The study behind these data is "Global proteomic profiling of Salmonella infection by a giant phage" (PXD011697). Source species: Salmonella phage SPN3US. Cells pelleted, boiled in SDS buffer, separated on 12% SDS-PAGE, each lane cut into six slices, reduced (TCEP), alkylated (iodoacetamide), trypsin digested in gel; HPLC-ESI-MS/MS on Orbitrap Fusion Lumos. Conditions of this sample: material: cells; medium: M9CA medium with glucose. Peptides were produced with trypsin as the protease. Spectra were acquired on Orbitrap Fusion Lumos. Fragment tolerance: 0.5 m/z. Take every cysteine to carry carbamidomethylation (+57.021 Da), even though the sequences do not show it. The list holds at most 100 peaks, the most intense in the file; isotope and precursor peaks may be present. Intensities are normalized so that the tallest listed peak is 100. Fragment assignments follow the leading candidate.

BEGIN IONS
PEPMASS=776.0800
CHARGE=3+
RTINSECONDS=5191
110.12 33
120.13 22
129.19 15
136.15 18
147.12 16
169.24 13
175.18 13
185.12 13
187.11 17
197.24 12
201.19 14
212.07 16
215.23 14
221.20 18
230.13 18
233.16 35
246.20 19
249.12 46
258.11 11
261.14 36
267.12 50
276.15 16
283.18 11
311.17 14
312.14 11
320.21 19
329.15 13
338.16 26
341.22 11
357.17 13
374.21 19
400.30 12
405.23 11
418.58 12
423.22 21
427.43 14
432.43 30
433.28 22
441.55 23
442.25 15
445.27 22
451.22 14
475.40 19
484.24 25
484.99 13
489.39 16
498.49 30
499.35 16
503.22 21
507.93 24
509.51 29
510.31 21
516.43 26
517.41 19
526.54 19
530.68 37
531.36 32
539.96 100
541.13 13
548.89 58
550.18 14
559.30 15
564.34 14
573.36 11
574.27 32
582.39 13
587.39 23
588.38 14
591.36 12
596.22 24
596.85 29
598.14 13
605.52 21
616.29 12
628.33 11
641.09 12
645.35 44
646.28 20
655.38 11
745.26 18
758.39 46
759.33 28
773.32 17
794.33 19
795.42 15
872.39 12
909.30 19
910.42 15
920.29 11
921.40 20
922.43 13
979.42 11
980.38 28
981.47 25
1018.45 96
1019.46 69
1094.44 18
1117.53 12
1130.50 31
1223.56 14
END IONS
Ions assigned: y1 147.12; y2 246.20; y4 432.43; y5 503.22; y6 574.27; y7 645.35; y8 758.39; y9 921.40; y10 1018.45; y11 1117.53; y11²⁺ 559.30; b2 267.12; b3 338.16; b4 451.22; b6 745.26; b8²⁺ 498.49; b9²⁺ 548.89; b10²⁺ 605.52; y3-H2O 357.17; y7-NH3 628.33; b2-H2O 249.12; a4 423.22; immonium H 110.12; immonium F 120.13; immonium Y 136.15; y7 M+1 646.28; y8 M+1 759.33; y9 M+1 922.43; y10 M+1 1019.46
Sequences that fit:
1. EHALFM(+15.99)HLTLVPYLAAAGEVK [firm]
Elemental formula: C108H168N26O29S | Calculated mass: 2325.2191 Da | Precursor error: -0.4 ppm | Intensity explained: 39% | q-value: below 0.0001